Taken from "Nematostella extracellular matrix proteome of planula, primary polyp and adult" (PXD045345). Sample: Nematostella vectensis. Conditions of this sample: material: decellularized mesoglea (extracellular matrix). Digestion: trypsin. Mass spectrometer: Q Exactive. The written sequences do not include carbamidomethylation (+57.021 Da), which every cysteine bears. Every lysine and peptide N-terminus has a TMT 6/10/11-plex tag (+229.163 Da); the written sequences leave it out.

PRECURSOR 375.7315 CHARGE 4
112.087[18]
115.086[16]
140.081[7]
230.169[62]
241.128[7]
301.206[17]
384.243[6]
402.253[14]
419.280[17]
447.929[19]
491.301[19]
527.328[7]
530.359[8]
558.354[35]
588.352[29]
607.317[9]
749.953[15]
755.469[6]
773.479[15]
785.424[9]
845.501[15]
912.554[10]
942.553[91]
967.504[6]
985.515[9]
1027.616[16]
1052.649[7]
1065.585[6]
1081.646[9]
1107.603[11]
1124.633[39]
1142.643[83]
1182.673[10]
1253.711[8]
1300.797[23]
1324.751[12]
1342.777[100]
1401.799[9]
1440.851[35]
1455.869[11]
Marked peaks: 491.30: y2 +DK, 588.35: y3 +P, 845.50: y5 +TR, 942.55: y6 +P, 301.21: b1 +A, 402.25: b2 +T, 558.35: b3 +R, 912.55: b6 +PTR, 1124.63: b8 +PD, 1182.67: y8-NH3, 384.24: b2-H2O, 1107.60: b8-NH3, 530.36: a3, 112.09: Imm-R-NH3, 230.17: tag ion
Shortlist:
  ATRPTRPDK - 99%
Chemical formula: C59[13C]8H116N18[15N]2O18 | Monoisotopic mass: 1498.8986 Da | Precursor mass error: -1.1 ppm | Cleavages seen: 7 of 8 | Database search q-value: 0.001 | Neutral mass: 1498.897 Da | Order not shown by the fragments: T5-R6